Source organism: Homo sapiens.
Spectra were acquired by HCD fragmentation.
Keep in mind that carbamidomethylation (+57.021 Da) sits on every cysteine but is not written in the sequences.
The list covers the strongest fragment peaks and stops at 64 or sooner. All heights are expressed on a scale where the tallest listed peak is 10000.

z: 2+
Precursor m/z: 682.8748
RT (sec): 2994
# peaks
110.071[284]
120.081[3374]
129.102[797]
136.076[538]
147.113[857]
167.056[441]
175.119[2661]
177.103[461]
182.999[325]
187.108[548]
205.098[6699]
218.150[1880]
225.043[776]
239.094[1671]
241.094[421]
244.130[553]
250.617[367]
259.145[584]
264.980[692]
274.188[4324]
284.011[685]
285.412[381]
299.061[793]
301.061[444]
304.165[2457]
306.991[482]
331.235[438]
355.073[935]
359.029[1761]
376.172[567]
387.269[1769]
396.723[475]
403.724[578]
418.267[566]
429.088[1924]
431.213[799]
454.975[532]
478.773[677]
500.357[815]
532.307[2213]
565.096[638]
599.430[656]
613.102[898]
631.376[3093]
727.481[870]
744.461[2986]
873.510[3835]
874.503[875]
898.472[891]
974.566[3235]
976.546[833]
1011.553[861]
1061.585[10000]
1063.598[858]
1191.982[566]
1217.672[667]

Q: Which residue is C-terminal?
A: K, that is, lysine.

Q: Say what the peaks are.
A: imm F = 120.081, y1-H2O = 129.102, y1 = 147.113, a2 = 177.103, int(VS) = 187.108, b2 = 205.098, y2 = 218.150, int(GVS) = 244.130, b3 = 304.165, y3 = 331.235, y4 = 418.267, int(STQ(deam)L) = 431.213, y9-H2O++ = 478.773, y5 = 532.307, y6 = 631.376, y7 = 744.461, y8 = 873.510, y10 = 1061.585, y12 = 1217.672

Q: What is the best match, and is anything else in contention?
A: FGVSTQ(deam)LVNSIAK
How sure: high

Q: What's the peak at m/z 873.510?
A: Peak at m/z 873.510, assigned y8: the last 8 residues (QLVNSIAK), charge 1+.

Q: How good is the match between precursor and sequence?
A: That is an error of +0.2 ppm, since the calculated m/z is 682.8746.

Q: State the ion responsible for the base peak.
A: m/z 1061.585 is due to y10, that is, the last 10 residues (STQLVNSIAK), charge 1+.